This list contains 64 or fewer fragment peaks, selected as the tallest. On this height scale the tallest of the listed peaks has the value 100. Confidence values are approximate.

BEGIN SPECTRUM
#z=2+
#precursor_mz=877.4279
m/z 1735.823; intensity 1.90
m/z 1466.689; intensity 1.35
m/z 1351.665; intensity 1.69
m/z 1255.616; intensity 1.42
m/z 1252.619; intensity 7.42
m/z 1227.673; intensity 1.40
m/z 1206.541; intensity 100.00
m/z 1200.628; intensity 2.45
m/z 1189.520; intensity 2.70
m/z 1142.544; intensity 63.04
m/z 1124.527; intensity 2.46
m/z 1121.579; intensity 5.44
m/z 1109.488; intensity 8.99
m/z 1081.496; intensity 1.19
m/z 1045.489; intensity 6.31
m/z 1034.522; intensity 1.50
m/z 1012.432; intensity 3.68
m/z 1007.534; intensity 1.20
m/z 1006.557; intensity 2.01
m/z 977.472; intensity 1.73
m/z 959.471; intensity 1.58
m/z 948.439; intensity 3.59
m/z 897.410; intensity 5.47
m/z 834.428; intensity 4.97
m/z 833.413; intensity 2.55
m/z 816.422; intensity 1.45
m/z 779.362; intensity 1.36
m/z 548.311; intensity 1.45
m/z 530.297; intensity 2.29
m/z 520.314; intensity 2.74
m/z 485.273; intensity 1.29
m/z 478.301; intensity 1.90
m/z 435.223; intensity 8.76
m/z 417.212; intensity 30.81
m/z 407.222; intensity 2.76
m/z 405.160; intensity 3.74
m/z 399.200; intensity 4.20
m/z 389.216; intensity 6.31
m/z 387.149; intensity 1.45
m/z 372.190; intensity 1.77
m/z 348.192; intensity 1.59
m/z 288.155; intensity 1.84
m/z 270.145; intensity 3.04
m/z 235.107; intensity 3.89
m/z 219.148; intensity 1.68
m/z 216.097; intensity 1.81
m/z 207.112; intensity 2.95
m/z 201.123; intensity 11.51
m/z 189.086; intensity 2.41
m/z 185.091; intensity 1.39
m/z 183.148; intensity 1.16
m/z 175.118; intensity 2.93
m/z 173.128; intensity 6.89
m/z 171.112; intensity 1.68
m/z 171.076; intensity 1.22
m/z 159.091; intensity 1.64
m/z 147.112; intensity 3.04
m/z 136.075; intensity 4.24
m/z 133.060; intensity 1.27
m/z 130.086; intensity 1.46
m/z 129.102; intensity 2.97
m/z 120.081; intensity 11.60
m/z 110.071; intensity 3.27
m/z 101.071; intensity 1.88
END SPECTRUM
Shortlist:
- SISFIPPDGEFELM(ox)R, almost certain, 99%
Modifications: oxidation on M14
Molecular formula: C79H120N18O25S
Monoisotopic mass: 1752.8393 Da
Mass error: +1.1 ppm
Bonds covered: 8 of 14
From protein: AP-2 complex subunit mu (AP2M1, Q96CW1)
Matched peaks: 1206.541 = y10 | 1142.544 = y10-CH4SO | 417.212 = b4-H2O | 120.081 = Imm-F | 201.123 = b2 | 1109.488 = y9 | 435.223 = b4 | 173.128 = a2 | 1045.489 = y9-CH4SO | 897.410 = y7 | 235.107 = int SF | 1012.432 = y8 | 948.439 = y8-CH4SO | 270.145 = b3-H2O | 207.112 = int SF-CO | 175.118 = y1 | 520.314 = a5 | 1189.520 = y10-NH3 | 833.413 = y7-CH4SO | 530.297 = b5-H2O | 288.155 = b3 | 348.192 = int ISF | 548.311 = b5 | 1466.689 = y12

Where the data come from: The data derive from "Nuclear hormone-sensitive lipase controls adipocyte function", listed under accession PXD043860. Sample origin: Homo sapiens. Proteolysis was carried out with trypsin. Spectra were acquired on Q Exactive. Peaks come from MaxQuant's processed lists, in which most multiply charged fragments are given as 1+.